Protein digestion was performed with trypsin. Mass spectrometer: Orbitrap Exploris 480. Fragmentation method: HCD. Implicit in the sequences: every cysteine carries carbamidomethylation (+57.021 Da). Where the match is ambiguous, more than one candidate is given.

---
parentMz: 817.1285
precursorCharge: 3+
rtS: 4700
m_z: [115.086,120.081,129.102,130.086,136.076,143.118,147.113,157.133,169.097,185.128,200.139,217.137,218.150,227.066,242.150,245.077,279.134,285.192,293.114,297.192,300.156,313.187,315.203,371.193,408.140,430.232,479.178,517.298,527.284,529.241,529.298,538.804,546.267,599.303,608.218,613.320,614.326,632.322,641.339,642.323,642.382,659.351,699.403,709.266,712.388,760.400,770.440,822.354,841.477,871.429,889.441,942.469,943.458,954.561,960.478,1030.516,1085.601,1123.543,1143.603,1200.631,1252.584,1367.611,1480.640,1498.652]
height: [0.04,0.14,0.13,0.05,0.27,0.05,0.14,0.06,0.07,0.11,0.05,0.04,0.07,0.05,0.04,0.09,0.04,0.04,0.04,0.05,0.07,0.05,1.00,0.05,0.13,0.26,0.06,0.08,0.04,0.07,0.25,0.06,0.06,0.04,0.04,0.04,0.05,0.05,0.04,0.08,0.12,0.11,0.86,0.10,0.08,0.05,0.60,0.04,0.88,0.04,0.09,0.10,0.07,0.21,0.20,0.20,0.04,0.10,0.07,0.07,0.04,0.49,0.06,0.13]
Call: IADALEVPLTAVLLGNNIDGLAEK - 90%
Elemental formula: C109H185N27O36
Precursor error: +6.6 ppm
Bonds covered: 11 of 23
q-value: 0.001
Residues whose order the peaks leave open: I1-A2, L5-E6, P8-L13, G15-N16, N17-I18, G20-E23
Peak labels:
y8 2+: 430.23
y10: 1030.52
y1: 147.11
y1-H2O: 129.10
b2: 185.13
y5: 517.30
b7: 712.39
y11: 1143.60
b3: 300.16
a2: 157.13
b4: 371.19
y6: 632.32
y1-NH3: 130.09
b6: 613.32
Likely also present: GVGFNALTEAYEDMIAAGIVDPAK, charge 3, m/z 818.08; its peaks: y2 218.15, y3 315.20, y5 529.30, b6 546.27, y6 642.38, b7 659.35, y7 699.40, b8 760.40, y8 770.44, y9 841.48, b9 889.44, y10 954.56, b10 960.48, y11 1085.60, b11 1123.54, y12 1200.63, b12 1252.58, b13 1367.61, b14 1498.65